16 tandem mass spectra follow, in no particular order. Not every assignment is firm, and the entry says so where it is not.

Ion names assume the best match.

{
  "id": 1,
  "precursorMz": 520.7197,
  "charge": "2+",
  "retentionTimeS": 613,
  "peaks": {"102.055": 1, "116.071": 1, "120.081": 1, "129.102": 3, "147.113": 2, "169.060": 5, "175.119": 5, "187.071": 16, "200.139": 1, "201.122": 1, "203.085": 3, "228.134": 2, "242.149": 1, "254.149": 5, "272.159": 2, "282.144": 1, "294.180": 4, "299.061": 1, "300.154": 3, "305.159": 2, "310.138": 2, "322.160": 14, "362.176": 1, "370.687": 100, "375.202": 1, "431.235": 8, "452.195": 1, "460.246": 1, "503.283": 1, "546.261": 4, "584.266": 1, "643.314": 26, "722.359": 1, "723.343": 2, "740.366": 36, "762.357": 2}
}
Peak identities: 175.119 -> y_1, 460.246 -> y_4, 762.357 -> y_7
Suggested sequence: M[Oxidation]MGNMTSPR
Confidence: 0.70
Not ruled out: MM[Oxidation]GNMTSPR 0.15; MMGNM[Oxidation]TSPR 0.05

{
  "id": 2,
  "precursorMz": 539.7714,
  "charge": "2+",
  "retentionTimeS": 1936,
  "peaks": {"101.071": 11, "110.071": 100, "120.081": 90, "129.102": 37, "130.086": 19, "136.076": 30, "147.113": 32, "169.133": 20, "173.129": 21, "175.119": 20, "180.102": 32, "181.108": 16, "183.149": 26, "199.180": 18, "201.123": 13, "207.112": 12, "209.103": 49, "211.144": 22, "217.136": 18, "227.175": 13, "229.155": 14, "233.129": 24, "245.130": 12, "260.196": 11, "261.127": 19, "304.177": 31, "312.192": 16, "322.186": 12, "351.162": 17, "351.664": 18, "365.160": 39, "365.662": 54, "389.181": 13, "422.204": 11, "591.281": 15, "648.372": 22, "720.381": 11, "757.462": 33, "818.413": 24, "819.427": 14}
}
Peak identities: 175.119 -> y_1, 591.281 -> y_4, 818.413 -> y_6, 261.127 -> b_2, 233.129 -> a_2
Suggested sequence: LM[Oxidation]NLWTER
Confidence: 0.90
Intensity explained: 10%
Cleavages seen: 3 of 7
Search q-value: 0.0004
Stretches of unproven order: L1-M2, N3-L4, W5-E7

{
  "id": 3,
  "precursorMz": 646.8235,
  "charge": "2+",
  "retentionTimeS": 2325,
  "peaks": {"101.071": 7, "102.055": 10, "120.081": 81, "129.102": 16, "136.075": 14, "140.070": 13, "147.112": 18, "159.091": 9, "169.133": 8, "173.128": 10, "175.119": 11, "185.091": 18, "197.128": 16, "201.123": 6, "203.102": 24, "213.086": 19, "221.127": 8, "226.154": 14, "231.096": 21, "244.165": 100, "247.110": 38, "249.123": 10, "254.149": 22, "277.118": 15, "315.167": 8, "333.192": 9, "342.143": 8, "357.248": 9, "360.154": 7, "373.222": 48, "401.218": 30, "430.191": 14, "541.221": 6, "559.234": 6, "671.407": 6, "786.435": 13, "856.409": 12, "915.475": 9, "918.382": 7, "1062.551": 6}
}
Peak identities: 147.112 -> y_1, 244.165 -> y_2, 357.248 -> y_3, 671.407 -> y_6, 786.435 -> y_7, 915.475 -> y_8, 1062.551 -> y_9, 231.096 -> b_2, 129.102 -> y_1-H2O, 226.154 -> y_2-H2O, 213.086 -> b_2-H2O, 360.154 -> b_3-H2O, 918.382 -> b_8-H2O, 102.055 -> a_1, 203.102 -> a_2, 221.127 -> int(TF-CO), 249.123 -> int(TF), 277.118 -> int(FE), 315.167 -> int(SNL), 430.191 -> int(DSNL), 120.081 -> imm F
Suggested sequence: ETFEDSNLIPK
Confidence: 0.99
Intensity explained: 59%
Cleavages seen: 7 of 10
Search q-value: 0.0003
Stretches of unproven order: E1-T2, S6-L8

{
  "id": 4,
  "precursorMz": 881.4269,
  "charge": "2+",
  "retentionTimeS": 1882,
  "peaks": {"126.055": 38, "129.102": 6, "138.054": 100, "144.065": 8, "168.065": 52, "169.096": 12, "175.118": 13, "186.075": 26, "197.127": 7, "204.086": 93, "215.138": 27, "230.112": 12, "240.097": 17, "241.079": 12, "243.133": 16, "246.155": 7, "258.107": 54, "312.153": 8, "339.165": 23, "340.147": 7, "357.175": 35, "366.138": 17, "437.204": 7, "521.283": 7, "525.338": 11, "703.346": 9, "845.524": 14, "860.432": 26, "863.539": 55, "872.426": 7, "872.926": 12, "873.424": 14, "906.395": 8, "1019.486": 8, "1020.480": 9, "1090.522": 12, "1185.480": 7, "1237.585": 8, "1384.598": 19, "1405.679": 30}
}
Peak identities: 860.432 -> y_8, 1090.522 -> y_10, 1237.585 -> y_11, 1405.679 -> y_13, 703.346 -> y_13(2+), 258.107 -> b_2, 357.175 -> b_3, 129.102 -> y_1-H2O, 240.097 -> b_2-H2O, 241.079 -> b_2-NH3, 339.165 -> b_3-H2O, 340.147 -> b_3-NH3, 437.204 -> b_4-NH3, 230.112 -> a_2, 872.426 -> parent-H2O(2+), 872.926 -> parent-H2O(2+) 13C, 873.424 -> parent-H2O(2+) 13C2
Suggested sequence: QEVPAFTEPDTTAEVK
Confidence: 0.90
Intensity explained: 34%
Cleavages seen: 5 of 15
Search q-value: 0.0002
Stretches of unproven order: Q1-E2, P4-A5, T7-E8, P9-K16

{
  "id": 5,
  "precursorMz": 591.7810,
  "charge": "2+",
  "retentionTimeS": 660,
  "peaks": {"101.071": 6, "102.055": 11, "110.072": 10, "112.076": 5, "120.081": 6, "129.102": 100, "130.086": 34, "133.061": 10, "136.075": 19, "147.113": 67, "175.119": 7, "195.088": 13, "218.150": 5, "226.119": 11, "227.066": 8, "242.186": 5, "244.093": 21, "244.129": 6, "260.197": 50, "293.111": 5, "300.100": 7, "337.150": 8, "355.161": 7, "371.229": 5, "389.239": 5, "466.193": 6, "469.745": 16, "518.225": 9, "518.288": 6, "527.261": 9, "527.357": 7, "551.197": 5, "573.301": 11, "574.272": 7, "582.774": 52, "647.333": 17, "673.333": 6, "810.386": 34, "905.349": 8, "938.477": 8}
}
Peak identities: 147.113 -> y_1, 260.197 -> y_2, 389.239 -> y_3, 810.386 -> y_6, 938.477 -> y_7, 469.745 -> y_7(2+), 527.261 -> y_8(2+), 129.102 -> y_1-H2O, 130.086 -> y_1-NH3, 242.186 -> y_2-H2O, 371.229 -> y_3-H2O, 227.066 -> b_2-H2O, 355.161 -> b_3-H2O, 518.225 -> b_4-H2O, 905.349 -> b_7-H2O, 102.055 -> a_1, 582.774 -> parent-H2O(2+), 244.129 -> int(DK), 293.111 -> int(YE), 551.197 -> int(YEEE), 136.075 -> imm Y
Suggested sequence: EDKYEEEIK
Confidence: 0.99
Intensity explained: 73%
Cleavages seen: 6 of 8
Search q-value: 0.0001
Stretches of unproven order: Y4-E6

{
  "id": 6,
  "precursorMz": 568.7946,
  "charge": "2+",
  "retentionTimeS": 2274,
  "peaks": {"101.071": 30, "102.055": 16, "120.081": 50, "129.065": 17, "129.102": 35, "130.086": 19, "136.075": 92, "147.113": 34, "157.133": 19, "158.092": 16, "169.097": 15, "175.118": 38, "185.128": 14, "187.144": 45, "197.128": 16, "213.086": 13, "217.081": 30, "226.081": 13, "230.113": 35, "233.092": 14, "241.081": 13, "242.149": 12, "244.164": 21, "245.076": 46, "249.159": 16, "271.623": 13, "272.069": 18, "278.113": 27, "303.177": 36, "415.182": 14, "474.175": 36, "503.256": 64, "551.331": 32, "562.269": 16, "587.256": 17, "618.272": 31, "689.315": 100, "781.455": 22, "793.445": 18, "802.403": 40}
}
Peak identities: 147.113 -> y_1, 793.445 -> y_6, 245.076 -> b_2, 129.102 -> y_1-H2O, 130.086 -> y_1-NH3, 217.081 -> a_2, 101.071 -> imm Q, 102.055 -> imm E, 136.075 -> imm Y
Suggested sequence: DEVYQILEK
Confidence: 0.90
Intensity explained: 28%
Cleavages seen: 3 of 8
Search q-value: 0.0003
Stretches of unproven order: D1-E2, Y4-E8

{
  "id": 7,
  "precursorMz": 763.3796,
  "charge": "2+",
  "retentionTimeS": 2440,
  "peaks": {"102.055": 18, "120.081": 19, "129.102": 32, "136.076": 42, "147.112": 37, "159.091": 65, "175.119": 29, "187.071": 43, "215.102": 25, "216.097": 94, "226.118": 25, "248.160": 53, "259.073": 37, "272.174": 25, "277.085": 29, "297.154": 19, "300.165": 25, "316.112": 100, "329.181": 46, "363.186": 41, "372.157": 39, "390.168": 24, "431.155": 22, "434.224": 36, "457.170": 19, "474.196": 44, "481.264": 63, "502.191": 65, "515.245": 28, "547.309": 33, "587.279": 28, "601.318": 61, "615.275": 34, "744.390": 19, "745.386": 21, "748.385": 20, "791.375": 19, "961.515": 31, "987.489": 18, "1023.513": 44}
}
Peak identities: 147.112 -> y_1, 1023.513 -> y_9, 277.085 -> b_2, 390.168 -> b_3, 129.102 -> y_1-H2O, 259.073 -> b_2-H2O, 372.157 -> b_3-H2O, 102.055 -> a_1, 120.081 -> imm F
Suggested sequence: EM[Oxidation]LIAQNSSLEFK
Confidence: 0.90
Intensity explained: 19%
Cleavages seen: 4 of 12
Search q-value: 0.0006
Stretches of unproven order: E1-M2, A5-F12

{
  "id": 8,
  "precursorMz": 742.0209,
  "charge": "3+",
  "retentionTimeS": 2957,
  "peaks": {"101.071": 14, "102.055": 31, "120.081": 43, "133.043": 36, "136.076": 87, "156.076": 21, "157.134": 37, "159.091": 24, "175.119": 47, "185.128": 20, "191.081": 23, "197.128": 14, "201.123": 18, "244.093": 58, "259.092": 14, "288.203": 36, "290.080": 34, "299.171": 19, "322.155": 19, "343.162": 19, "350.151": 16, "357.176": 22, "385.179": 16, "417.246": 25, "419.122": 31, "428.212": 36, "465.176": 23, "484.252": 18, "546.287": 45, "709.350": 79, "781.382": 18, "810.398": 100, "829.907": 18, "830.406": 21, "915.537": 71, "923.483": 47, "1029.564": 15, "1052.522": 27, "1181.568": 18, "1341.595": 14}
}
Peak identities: 175.119 -> y_1, 288.203 -> y_2, 417.246 -> y_3, 546.287 -> y_4, 709.350 -> y_5, 810.398 -> y_6, 923.483 -> y_7, 1052.522 -> y_8, 1181.568 -> y_9, 1341.595 -> y_10, 185.128 -> b_2, 299.171 -> b_3, 428.212 -> b_4, 157.134 -> a_2, 244.093 -> int(NE), 259.092 -> int(EE), 290.080 -> int(C[Carbamidomethyl]E), 343.162 -> int(DAGV), 357.176 -> int(LNE), 419.122 -> int(C[Carbamidomethyl]EE), 102.055 -> imm E, 133.043 -> imm C(cam), 136.076 -> imm Y
Suggested sequence: ALNEIDAGVC[Carbamidomethyl]EELTYEEIR
Confidence: 0.99
Intensity explained: 69%
Cleavages seen: 13 of 18
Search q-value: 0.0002
Stretches of unproven order: A1-L2, I5-V9

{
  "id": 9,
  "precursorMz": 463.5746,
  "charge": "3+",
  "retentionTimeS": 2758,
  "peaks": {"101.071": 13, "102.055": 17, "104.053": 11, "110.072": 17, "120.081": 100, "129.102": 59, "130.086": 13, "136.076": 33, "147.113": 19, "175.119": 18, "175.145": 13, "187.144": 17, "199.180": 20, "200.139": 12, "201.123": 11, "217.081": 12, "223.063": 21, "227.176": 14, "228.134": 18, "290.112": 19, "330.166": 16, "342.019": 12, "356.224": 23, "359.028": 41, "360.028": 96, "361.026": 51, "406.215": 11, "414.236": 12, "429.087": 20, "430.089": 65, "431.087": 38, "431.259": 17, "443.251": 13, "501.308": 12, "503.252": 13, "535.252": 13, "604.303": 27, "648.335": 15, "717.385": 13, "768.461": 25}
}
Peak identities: 147.113 -> y_1, 406.215 -> y_4, 535.252 -> y_5, 648.335 -> y_6, 129.102 -> y_1-H2O, 130.086 -> y_1-NH3, 102.055 -> imm E, 104.053 -> imm M
Suggested sequence: IGEAEAAVIEAMGK
Confidence: 0.90
Intensity explained: 16%
Cleavages seen: 4 of 13
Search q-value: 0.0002
Stretches of unproven order: I1-V8, A11-G13

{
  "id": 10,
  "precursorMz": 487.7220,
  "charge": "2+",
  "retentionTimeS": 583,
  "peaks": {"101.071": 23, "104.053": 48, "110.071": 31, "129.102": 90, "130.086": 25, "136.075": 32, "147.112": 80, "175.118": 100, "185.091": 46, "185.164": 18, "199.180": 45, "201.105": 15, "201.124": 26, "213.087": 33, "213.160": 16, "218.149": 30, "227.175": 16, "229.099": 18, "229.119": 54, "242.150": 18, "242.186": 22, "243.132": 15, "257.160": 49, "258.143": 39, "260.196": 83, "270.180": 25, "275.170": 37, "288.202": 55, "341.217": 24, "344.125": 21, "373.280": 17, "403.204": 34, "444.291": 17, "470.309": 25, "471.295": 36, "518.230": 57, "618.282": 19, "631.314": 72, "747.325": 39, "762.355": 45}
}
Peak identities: 175.118 -> y_1, 403.204 -> y_3, 518.230 -> y_4, 631.314 -> y_5, 762.355 -> y_6, 213.087 -> b_2, 344.125 -> b_3, 185.091 -> a_2, 104.053 -> imm M
Suggested sequence: DPMIDNNR
Confidence: 0.99
Intensity explained: 31%
Cleavages seen: 5 of 7
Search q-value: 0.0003
Stretches of unproven order: D1-P2

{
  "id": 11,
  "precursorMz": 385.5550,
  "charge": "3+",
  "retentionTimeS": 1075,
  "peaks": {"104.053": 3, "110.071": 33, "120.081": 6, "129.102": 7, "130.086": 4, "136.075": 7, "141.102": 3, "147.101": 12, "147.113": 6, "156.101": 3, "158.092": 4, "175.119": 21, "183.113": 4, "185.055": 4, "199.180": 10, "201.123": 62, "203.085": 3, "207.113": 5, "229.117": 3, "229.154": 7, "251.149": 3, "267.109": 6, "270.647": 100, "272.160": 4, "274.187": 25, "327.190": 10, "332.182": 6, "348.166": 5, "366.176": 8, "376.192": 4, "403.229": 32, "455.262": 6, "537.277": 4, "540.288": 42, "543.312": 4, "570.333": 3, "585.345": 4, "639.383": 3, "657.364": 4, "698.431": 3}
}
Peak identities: 147.113 -> y_1, 585.345 -> y_5, 698.431 -> y_6, 129.102 -> y_1-H2O, 130.086 -> y_1-NH3, 201.123 -> y_2-NH3
Suggested sequence: DDILINRPAK
Confidence: 0.90
Intensity explained: 18%
Cleavages seen: 3 of 9
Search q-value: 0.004
Stretches of unproven order: D1-L4, N6-A9

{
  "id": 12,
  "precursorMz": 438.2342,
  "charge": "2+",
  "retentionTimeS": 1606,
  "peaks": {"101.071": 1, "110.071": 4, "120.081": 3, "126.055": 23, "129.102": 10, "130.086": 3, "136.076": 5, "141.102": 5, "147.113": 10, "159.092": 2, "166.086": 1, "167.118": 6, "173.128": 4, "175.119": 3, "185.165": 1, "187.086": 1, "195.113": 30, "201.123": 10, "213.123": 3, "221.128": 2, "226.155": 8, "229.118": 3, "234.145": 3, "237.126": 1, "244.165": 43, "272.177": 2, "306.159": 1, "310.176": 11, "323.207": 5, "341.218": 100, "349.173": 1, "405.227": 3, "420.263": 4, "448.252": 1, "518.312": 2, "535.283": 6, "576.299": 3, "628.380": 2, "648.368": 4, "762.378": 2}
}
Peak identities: 147.113 -> y_1, 234.145 -> y_2, 349.173 -> y_3, 576.299 -> y_5, 762.378 -> y_6, 129.102 -> y_1-H2O, 130.086 -> y_1-NH3, 272.177 -> a_2, 159.092 -> imm W
Suggested sequence: LWNLDSK
Confidence: 0.80
Not ruled out: LWDVQSK 0.10

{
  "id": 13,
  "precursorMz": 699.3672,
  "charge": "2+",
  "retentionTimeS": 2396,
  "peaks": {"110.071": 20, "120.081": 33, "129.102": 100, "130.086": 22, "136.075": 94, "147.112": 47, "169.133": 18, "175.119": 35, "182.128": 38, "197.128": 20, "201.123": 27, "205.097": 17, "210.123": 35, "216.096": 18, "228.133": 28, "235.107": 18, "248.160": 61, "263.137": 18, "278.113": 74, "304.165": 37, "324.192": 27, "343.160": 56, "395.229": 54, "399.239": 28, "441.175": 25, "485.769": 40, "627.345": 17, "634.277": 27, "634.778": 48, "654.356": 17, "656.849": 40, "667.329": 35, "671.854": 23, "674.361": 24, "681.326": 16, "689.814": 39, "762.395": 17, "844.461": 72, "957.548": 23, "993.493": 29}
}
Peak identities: 175.119 -> y_1, 674.361 -> y_6, 844.461 -> y_8, 957.548 -> y_9, 278.113 -> b_2, 441.175 -> b_3, 136.075 -> imm Y
Suggested sequence: YNYIGLSQGNLR
Confidence: 0.90
Intensity explained: 24%
Cleavages seen: 5 of 11
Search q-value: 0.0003
Stretches of unproven order: Y1-N2, G5-L6, S7-L11

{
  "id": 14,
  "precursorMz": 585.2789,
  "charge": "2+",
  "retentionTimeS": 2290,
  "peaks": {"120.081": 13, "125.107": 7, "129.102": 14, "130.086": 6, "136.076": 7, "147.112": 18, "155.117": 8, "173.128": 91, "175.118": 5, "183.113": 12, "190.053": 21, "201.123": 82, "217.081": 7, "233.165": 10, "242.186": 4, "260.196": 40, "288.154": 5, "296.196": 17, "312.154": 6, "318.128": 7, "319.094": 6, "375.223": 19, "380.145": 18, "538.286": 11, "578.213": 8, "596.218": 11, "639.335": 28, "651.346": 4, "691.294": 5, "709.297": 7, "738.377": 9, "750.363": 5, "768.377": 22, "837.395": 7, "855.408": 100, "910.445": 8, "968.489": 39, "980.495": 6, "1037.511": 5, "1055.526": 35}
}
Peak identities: 175.118 -> y_1, 651.346 -> y_5, 738.377 -> y_6, 980.495 -> y_8, 190.053 -> b_1, 319.094 -> b_2, 136.076 -> imm Y
Suggested sequence: [Acetyl]-M[Oxidation]ELSAEYLR
Confidence: 0.90
Intensity explained: 8%
Cleavages seen: 5 of 8
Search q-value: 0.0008
Stretches of unproven order: A5-L8

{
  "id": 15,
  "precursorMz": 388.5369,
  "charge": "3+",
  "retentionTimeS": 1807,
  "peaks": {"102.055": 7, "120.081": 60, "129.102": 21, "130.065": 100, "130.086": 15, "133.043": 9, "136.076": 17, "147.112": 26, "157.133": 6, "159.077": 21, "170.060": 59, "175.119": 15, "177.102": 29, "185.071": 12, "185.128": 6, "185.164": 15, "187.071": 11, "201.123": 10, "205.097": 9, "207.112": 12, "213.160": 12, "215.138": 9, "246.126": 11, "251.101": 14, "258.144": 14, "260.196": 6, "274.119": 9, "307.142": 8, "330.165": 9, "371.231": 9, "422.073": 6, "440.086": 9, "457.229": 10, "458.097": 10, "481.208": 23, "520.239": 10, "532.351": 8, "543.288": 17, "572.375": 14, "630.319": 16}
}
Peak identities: 147.112 -> y_1, 307.142 -> y_2, 481.208 -> y_4, 213.160 -> b_2, 457.229 -> b_4, 129.102 -> y_1-H2O, 130.086 -> y_1-NH3, 185.164 -> a_2, 102.055 -> imm E, 133.043 -> imm C(cam)
Suggested sequence: LVEDILSSC[Carbamidomethyl]K
Confidence: 0.99
Intensity explained: 21%
Cleavages seen: 5 of 9
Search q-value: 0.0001
Stretches of unproven order: L1-V2, E3-D4

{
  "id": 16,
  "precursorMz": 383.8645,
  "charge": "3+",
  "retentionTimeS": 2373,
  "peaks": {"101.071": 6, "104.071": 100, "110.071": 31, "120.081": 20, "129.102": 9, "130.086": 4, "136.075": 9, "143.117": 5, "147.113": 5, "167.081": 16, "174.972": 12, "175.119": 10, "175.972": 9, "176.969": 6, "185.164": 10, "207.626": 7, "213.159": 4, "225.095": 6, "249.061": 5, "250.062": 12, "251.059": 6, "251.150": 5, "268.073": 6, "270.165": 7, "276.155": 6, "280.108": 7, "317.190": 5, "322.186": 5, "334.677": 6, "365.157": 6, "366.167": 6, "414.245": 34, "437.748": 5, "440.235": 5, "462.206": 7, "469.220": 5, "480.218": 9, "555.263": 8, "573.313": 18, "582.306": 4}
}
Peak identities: 175.119 -> y_1, 317.190 -> y_3, 414.245 -> y_4, 207.626 -> y_4(2+), 276.155 -> y_5(2+), 437.748 -> y_8-NH3(2+), 101.071 -> imm Q, 110.071 -> imm H
Suggested sequence: [Gln->pyro-Glu]-QM[Oxidation]QVLHPAAR
Confidence: 0.60
Not ruled out: HSPTGPPGFPR 0.15

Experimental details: Sample: Homo sapiens. Conditions of this sample: strain: HEK293T; material: cell lysate; extract: anti-FLAG immunoprecipitate, 3×FLAG peptide eluate; time: 48 h after transfection. Digestion was done with trypsin. Instrument: Q Exactive HF, HCD.